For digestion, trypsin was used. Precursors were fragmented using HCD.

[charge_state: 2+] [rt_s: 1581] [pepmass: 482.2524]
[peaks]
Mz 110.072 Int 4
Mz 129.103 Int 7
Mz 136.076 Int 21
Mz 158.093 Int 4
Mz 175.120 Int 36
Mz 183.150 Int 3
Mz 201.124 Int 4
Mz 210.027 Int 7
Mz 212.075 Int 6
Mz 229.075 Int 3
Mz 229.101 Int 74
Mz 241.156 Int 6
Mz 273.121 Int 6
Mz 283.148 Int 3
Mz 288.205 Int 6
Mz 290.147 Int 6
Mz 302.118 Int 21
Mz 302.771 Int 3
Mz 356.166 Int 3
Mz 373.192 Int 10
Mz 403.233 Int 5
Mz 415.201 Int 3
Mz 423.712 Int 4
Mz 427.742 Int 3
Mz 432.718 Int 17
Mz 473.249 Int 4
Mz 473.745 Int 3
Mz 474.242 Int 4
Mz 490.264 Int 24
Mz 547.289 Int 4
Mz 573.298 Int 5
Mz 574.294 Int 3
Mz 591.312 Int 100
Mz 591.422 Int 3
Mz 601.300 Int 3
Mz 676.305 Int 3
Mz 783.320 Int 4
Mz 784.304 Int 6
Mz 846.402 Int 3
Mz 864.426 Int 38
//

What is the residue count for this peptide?
Its length is 9 residues.

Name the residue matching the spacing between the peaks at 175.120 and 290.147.
The interval measures 115.027 and matches serine (S) with formylation, residue mass 115.027.

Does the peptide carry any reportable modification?
Yes, namely oxidation on M3 and formylation on S8.

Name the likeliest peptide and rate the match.
VLM(ox)GGSLS(fo)R
Confidence: 0.90
Runners-up: none found

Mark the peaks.
y1-NH3 at 158.093, y1 at 175.120, y2-NH3 at 273.121, y2 at 290.147, y3 at 403.233, y8-H2O^2 at 423.712, y8^2 at 432.718, precursor-H2O^2 at 473.249, b5 at 474.242, y4 at 490.264, y5 at 547.289, y8 at 864.426